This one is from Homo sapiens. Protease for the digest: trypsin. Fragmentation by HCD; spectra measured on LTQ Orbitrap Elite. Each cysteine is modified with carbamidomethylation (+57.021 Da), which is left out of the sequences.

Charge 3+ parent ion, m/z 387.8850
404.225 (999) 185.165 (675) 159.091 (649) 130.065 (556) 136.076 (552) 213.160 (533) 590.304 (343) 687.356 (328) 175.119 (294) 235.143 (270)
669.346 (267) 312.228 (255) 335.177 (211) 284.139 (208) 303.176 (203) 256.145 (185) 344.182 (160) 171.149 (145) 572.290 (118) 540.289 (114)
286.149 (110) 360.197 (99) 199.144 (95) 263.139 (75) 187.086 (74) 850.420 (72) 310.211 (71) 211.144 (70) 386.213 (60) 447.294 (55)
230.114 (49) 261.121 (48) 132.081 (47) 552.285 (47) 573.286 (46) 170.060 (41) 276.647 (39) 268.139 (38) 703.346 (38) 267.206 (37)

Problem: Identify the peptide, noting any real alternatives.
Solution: {"LVVYPWTQR": 0.99}

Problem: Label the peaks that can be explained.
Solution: 136.076 Imm-Y, 159.091 Imm-W, 171.149 int. VV-CO, 175.119 y1, 185.165 a2, 199.144 int. VV, 213.160 b2, 230.114 int. TQ, 235.143 int. VY-CO, 256.145 int. PW-CO, 261.121 int. YP, 263.139 int. VY, 284.139 int. PW, 286.149 y2-NH3, 303.176 y2, 312.228 b3, 335.177 y5-H2O++, 344.182 y5++, 386.213 y3-H2O, 404.225 y3, 572.290 y4-H2O, 590.304 y4, 669.346 y5-H2O, 687.356 y5, 850.420 y6

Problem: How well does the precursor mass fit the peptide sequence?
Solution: The error is -0.9 ppm, given a calculated m/z of 387.8854.